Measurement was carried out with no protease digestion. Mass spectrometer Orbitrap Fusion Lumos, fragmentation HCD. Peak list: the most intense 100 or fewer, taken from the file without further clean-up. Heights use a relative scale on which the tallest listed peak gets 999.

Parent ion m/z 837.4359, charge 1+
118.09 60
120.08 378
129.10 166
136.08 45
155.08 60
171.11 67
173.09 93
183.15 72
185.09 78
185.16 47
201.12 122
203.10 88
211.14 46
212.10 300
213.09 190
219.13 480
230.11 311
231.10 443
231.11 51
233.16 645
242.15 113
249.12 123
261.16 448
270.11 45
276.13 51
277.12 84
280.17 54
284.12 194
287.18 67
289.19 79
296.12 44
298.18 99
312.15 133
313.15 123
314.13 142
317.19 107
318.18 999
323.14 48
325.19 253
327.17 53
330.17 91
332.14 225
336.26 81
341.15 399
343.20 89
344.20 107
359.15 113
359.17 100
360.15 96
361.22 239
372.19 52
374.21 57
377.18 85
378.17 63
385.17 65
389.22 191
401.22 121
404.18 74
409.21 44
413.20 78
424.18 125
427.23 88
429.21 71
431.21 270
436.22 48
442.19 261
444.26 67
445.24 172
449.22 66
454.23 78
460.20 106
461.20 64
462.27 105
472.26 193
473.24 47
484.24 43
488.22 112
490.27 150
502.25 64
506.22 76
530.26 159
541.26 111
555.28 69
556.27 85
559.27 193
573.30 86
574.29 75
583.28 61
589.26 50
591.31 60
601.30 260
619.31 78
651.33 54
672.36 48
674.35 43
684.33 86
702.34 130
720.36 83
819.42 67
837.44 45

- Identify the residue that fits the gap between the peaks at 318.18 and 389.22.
  The two peaks differ by 71.04; this matches alanine (A), residue mass 71.04.

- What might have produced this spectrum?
  FLGATETV
Assignment confidence: 0.98

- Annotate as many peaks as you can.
  118.09 y1; 120.08 Imm-F; 201.12 y2-H2O; 212.10 internal-GAT-H2O; 219.13 y2; 230.11 internal-GAT; 233.16 a2; 242.15 internal-LGA; 261.16 b2; 314.13 internal-TET-H2O; 318.18 b3; 330.17 y3-H2O; 332.14 internal-TET; 343.20 internal-LGAT; 359.15 internal-GATE; 361.22 a4; 389.22 b4; 431.21 y4-H2O; 449.22 y4; 462.27 a5; 472.26 b5-H2O; 490.27 b5; 502.25 y5-H2O; 559.27 y6-H2O; 591.31 a6; 601.30 b6-H2O; 619.31 b6; 672.36 y7-H2O; 702.34 b7-H2O; 720.36 b7; 819.42 precursor-H2O; 837.44 precursor

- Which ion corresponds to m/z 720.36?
  At m/z 720.36: b7, corresponding to the first 7 residues (FLGATET), charge 1+.